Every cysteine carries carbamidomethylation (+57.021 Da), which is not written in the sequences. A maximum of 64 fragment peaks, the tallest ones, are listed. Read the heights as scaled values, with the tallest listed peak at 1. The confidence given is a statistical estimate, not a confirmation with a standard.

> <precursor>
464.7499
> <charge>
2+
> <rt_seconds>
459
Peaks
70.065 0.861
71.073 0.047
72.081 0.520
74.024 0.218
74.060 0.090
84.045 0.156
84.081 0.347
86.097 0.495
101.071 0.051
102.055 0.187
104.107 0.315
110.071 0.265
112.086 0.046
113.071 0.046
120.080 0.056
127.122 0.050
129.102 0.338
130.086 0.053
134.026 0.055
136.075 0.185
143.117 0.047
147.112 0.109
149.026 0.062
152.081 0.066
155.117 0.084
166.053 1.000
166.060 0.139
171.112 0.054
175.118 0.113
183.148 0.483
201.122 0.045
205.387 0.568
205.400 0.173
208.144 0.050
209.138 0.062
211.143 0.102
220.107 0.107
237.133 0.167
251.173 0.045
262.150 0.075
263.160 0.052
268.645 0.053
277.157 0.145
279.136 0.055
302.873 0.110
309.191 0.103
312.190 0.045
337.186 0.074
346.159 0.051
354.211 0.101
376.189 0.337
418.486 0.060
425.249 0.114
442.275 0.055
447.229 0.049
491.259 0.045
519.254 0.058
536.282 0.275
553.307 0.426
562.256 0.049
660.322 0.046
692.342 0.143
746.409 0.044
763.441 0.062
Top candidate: [+26.0157]-KAQAQPIM[+15.9949]
Reliability: 0.80
Alternatives: something else [0.20]
Measured neutral mass: 927.485 Da
Matched peaks:
- y1, 166.05
- imm. P, 70.07
- imm. L/I, 86.10
- internal PI-CO, 183.15
- b5, 553.31
- imm. K-NH3, 84.08
- y3, 376.19
- b5-NH3, 536.28
- y1-CH4SO, 102.06
- imm. Q-NH3, 84.05
- b5++, 277.16
- b4, 425.25
- internal PI, 211.14
- b3, 354.21
- b1, 155.12
- b3-NH3, 337.19
- b7, 763.44
- y2, 279.14
- b5-NH3++, 268.65
- imm. Q, 101.07
- b2-H2O, 208.14
- a1, 127.12
- y3-CH4SO, 312.19
- b7-NH3, 746.41

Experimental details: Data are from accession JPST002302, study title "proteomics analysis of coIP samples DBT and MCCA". Organism(s): Mus musculus. The sample: genotype: wild type; treatment: anti-DBT antibody pull-down. The protease used was trypsin. The measurements used Q Exactive as the mass spectrometer and HCD for fragmentation.